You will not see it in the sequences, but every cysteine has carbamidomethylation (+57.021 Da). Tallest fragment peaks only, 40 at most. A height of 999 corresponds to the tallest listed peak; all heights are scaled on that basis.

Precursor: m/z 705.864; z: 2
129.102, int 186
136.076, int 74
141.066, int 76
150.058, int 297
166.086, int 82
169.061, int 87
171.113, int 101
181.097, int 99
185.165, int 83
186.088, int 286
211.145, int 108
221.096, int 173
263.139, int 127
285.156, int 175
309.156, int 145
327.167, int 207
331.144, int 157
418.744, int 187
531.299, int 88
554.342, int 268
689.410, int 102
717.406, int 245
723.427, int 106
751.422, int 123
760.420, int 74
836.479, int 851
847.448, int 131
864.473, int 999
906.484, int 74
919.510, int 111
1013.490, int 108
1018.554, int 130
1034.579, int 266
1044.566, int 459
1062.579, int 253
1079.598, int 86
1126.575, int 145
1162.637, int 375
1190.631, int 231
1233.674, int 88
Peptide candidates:
1) ANVIRYFPTQAM, 0.99
Monoisotopic mass: 1409.7126 Da | Explained intensity: 76% | Bonds covered: 9 of 11 | Order taken from the database: A1-N2, P8-T9
Peak assignments: immonium Y = 136.076 | y1 = 150.058 | b2-17 = 169.061 | b2 = 186.088 | y2 = 221.096 | b3 = 285.156 | int(PTQ-18) = 309.156 | int(PTQ) = 327.167 | y3-18 = 331.144 | b5 = 554.342 | a6 = 689.410 | b6 = 717.406 | a7 = 836.479 | b7-17 = 847.448 | b7 = 864.473 | y8 = 1013.490 | a9 = 1034.579 | b9-18 = 1044.566 | b9 = 1062.579 | y9 = 1126.575 | a10 = 1162.637 | b10 = 1190.631

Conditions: The material is from Caenorhabditis elegans. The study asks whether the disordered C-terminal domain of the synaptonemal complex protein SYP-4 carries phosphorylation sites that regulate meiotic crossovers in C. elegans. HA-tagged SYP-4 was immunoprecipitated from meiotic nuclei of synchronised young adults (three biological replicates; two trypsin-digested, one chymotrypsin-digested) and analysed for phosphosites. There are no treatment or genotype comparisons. Conditions of this sample: strain: syp-4::ha(ie29); gfp::cosa-1(meIs8); genotype: HA-tagged SYP-4, GFP-tagged COSA-1; material: meiotic nuclei from germline; time: young adult (48 hours after L1); medium: peptone-enriched nematode growth medium with E. coli OP50; treatment: bait: anti-HA antibody (SYP-4::HA); extract: anti-HA immunoprecipitation, in-gel digestion. Protease for the digest: chymotrypsin.